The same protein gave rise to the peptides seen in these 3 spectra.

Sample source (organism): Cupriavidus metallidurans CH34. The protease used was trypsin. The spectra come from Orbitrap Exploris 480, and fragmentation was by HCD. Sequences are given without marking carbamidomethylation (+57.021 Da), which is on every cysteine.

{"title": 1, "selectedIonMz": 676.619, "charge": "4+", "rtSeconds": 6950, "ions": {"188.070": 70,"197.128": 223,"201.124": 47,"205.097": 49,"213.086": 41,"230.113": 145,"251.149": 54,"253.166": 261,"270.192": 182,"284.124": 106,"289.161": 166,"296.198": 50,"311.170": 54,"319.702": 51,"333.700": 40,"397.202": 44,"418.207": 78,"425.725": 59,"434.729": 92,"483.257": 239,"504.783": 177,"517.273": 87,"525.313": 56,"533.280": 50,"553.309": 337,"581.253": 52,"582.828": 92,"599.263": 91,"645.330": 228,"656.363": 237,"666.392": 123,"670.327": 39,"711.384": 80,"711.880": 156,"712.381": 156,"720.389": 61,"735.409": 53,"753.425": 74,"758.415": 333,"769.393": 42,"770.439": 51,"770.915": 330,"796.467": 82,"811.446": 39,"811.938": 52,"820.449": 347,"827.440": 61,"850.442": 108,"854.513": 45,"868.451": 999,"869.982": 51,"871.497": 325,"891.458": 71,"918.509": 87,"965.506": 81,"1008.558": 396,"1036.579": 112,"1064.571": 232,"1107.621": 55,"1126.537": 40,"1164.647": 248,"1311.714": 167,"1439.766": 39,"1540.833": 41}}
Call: LRPGEISDPVVTQFGVHLIQVENR - 0.99
Labelled peaks: PV internal 197.13; IS internal 201.12; FG internal 205.10; DP internal 213.09; TQ internal 230.11; HL internal 251.15; b2-17 253.17; b2 270.19; PGE internal 284.12; y2 289.16; PVV internal 296.20; b6^2 333.70; y3 418.21; b8-18^2 425.73; b8^2 434.73; b9^2 483.26; y8^2 504.78; y4 517.27; a5 525.31; b5 553.31; y10^2 582.83; PGEISD internal 599.26; y5 645.33; y11^2 656.36; b6 666.39; y12-18^2 711.38; y12-17^2 711.88; y12-17^2 M+1 712.38; y12^2 720.39; b7-18 735.41; b7 753.43; y6 758.42; y13^2 770.92; y14-18^2 811.45; y14-17^2 811.94; y14^2 820.45; b8-18 850.44; b8 868.45; y15^2 869.98; y7 871.50; y16^2 918.51; b9 965.51; y8 1008.56; a10 1036.58; b10 1064.57; y9 1107.62; y10 1164.65; y11 1311.71; y12 1439.77; y13 1540.83

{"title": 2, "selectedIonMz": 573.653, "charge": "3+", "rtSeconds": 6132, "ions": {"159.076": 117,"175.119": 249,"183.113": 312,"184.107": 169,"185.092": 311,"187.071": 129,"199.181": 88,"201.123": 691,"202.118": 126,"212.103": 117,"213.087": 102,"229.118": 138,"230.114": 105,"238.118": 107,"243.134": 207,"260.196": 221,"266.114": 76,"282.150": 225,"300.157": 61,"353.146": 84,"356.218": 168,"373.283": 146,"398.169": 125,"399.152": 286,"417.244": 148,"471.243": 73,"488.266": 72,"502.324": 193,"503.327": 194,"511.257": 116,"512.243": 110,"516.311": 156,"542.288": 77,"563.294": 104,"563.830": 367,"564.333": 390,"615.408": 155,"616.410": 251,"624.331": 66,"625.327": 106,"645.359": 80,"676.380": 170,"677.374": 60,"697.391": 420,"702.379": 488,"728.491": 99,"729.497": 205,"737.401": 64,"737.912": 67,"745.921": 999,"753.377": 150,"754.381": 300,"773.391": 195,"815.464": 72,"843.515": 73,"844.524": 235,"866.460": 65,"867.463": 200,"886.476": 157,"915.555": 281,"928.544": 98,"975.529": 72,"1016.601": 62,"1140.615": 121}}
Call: EVPPRPDLLGEVLER - 0.99
Labelled peaks: y1 175.12; a2 201.12; b2 229.12; LGE internal 300.16; y3 417.24; EVLE internal 471.24; y4 516.31; PPRPD internal 563.29; y5 645.36; b6 676.38; y12^2 697.39; y6 702.38; y13-17^2 737.40; y13^2 745.92; b7-18 773.39; y7 815.46; b8-18 886.48; y8 928.54; y10 1140.62
Likely also present: QTADLIELIK (2+), giving b2 230.11; y2 260.20; y3 373.28; y4 502.32; y5 615.41; y6 728.49; y7 843.52

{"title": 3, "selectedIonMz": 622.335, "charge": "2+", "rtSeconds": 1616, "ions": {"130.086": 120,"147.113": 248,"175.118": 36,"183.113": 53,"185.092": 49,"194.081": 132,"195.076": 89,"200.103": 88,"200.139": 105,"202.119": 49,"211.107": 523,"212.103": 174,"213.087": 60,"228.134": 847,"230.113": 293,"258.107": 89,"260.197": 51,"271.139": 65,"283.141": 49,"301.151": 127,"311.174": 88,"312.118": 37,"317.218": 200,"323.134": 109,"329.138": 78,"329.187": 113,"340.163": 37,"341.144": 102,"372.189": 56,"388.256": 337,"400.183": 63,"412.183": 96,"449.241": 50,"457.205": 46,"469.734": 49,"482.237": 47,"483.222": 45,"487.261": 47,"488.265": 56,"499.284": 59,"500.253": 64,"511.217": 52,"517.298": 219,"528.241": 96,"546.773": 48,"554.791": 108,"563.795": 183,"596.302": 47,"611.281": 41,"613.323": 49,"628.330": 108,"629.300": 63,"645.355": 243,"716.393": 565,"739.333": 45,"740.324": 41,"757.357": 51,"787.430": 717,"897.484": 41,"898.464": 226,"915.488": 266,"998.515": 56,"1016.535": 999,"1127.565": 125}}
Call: VQTQAAQEAGIK - 0.99
Labelled peaks: y1-17 130.09; y1 147.11; QA internal 200.10; a2 200.14; QT-28 internal 202.12; b2-17 211.11; QT-18 internal 212.10; b2 228.13; QT internal 230.11; QE internal 258.11; y2 260.20; QAA internal 271.14; TQA-18 internal 283.14; TQA internal 301.15; b3-18 311.17; y3 317.22; TQAA internal 372.19; y4 388.26; AAQE internal 400.18; y9-18^2 449.24; y5-18 499.28; y10-17^2 500.25; y5 517.30; y11-18^2 563.80; y6-17 628.33; y6 645.36; y7 716.39; y8 787.43; y9-18 897.48; y9-17 898.46; y9 915.49; y10 1016.54; y11-17 1127.57

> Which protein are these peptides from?
Chaperone SurA (surA, Q1LRA3).

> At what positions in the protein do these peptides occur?
EVPPRPDLLGEVLER (115-129), VQTQAAQEAGIK (135-146), LRPGEISDPVVTQFGVHLIQVENR (422-445).

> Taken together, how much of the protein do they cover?
Coverage: 51 of 493 residues, 10%.